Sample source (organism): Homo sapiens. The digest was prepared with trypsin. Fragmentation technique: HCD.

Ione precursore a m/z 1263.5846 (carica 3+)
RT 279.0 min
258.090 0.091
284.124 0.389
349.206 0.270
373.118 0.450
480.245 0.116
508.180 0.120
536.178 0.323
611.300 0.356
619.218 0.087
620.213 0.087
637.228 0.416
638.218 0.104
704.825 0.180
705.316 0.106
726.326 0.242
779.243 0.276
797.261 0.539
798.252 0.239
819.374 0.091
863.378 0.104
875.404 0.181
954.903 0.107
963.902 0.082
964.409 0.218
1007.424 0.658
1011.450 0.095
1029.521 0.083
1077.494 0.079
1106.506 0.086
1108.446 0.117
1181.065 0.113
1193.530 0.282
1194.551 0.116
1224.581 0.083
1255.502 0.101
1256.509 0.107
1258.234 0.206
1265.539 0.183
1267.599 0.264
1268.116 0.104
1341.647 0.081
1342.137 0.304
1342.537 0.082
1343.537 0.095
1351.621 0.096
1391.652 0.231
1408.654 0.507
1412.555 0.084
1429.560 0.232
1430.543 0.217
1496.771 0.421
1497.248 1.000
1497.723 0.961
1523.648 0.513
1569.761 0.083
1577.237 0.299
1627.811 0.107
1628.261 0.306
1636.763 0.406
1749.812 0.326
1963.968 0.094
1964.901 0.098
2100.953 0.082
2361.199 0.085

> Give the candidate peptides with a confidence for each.
  C(cam)PDYTC(cam)PITFSSPADITILLDGSASVGSHN(deam)FDTTK [confident, 99%]

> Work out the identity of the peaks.
y9 (1007.42), b6 (797.26), y15 (1523.65), y14 (1408.65), b3 (373.12), y29^2+ (1496.77), b5 (637.23), y16 (1636.76), PAD internal (284.12), y5 (611.30), y17 (1749.81), b4 (536.18), y11 (1193.53), b6-H2O (779.24), y3 (349.21), y25^2+ (1267.60), y6 (726.33), b12 (1429.56), y27^2+ (1391.65), y17^2+ (875.40), y14^2+ (704.83), a4 (508.18), b9 (1108.45), b10 isotope (1256.51), y7 (863.38), b10 (1255.50), y13 (1351.62), b11 isotope (1343.54), y19 (1963.97), b2 (258.09), b5-H2O (619.22), y10 (1106.51), b11 (1342.54)

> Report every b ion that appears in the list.
b2, b3, b4, b5, b6, b9, b10, b11 and b12.

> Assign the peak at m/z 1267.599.
Ion: y25^2+. m/z: 1267.599. Corresponds to the last 25 residues (SSPADITILLDGSASVGSHNFDTTK), charge 2+.